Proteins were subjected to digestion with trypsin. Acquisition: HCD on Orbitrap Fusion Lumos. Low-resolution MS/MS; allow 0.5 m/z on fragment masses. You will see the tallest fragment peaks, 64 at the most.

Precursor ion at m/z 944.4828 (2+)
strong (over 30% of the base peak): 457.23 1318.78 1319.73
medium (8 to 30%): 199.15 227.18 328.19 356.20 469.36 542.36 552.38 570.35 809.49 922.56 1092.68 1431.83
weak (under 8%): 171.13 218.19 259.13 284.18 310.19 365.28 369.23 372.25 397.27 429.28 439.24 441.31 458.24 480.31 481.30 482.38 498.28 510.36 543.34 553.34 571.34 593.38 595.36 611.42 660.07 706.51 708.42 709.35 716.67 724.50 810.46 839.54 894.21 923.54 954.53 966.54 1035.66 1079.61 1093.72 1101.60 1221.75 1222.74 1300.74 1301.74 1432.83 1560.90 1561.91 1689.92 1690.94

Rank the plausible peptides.
TPEELPEGLITIDDFAK (confidence 0.99)

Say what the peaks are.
{"1318.78": "y12", "1319.73": "y12 isotope", "457.23": "b4", "570.35": "b5", "809.49": "y7", "542.36": "a5", "1092.68": "y10", "552.38": "b5-H2O", "1431.83": "y13", "328.19": "b3", "199.15": "b2", "922.56": "y8", "595.36": "y5", "1432.83": "y13 isotope", "480.31": "y4", "660.07": "y12++", "458.24": "b4 isotope", "429.28": "a4", "708.42": "y6", "439.24": "b4-H2O", "1221.75": "y11", "310.19": "b3-H2O", "1093.72": "y10 isotope", "1300.74": "y12-H2O", "1560.90": "y14", "171.13": "a2", "810.46": "y7 isotope", "571.34": "b5 isotope", "611.42": "y11++", "1689.92": "y15", "365.28": "y3", "1035.66": "y9", "1561.91": "y14 isotope", "923.54": "y8 isotope", "716.67": "y13++", "894.21": "y16++", "1690.94": "y15 isotope", "966.54": "b9", "1222.74": "y11 isotope", "218.19": "y2", "1079.61": "b10", "709.35": "y6 isotope", "481.30": "y4 isotope"}

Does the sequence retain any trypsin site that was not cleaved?
The peptide contains none.

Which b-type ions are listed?
b2, b3, b4, b5, b9 and b10.

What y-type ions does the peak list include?
y2, y3, y4, y5, y6, y7, y8, y9, y10, y11, y12, y13, y14, y15 and y16.

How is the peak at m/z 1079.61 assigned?
The peak at m/z 1079.61 is assigned to b10, which represents the first 10 residues (TPEELPEGLI), charge 1+.